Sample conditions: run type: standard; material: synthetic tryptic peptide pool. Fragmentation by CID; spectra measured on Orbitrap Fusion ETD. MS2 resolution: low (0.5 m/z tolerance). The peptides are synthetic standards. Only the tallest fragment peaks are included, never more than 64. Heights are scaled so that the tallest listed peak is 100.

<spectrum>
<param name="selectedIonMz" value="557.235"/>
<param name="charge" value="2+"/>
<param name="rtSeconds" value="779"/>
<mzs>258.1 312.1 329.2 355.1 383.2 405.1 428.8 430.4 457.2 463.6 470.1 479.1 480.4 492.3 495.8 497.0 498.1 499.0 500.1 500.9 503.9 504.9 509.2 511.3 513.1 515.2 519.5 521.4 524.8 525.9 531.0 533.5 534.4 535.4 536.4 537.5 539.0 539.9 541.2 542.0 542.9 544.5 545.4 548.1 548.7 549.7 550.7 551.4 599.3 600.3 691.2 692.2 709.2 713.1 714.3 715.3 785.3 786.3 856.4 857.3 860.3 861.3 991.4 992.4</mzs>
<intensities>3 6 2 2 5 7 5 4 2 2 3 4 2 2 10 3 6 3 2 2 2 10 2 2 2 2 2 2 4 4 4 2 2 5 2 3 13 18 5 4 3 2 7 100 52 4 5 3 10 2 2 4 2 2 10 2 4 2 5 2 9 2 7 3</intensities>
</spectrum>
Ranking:
* QEAADGHPAMS (99%)
Modified residues: none; Theoretical neutral mass: 1112.4557 Da; Intensity explained: 54%; Cleavages seen: 6 of 10; Neutral mass: 1112.455 Da; Termini: one end was not made by the enzyme
Peak identities: {"258.1": "b2", "312.1": "b3-NH3", "329.2": "b3", "383.2": "b4-NH3", "405.1": "y4", "495.8": "b10-H2O^2", "498.1": "b5-NH3", "499.0": "b5-NH3 iso1", "504.9": "b10^2", "515.2": "b5", "548.1": "parent-H2O^2", "599.3": "y6", "600.3": "y6 iso1", "692.2": "b7-NH3", "709.2": "b7", "714.3": "y7", "715.3": "y7 iso1", "785.3": "y8", "786.3": "y8 iso1", "856.4": "y9", "857.3": "y9 iso1", "860.3": "b9-NH3", "861.3": "b9-NH3 iso1", "991.4": "b10-NH3", "992.4": "b10-NH3 iso1"}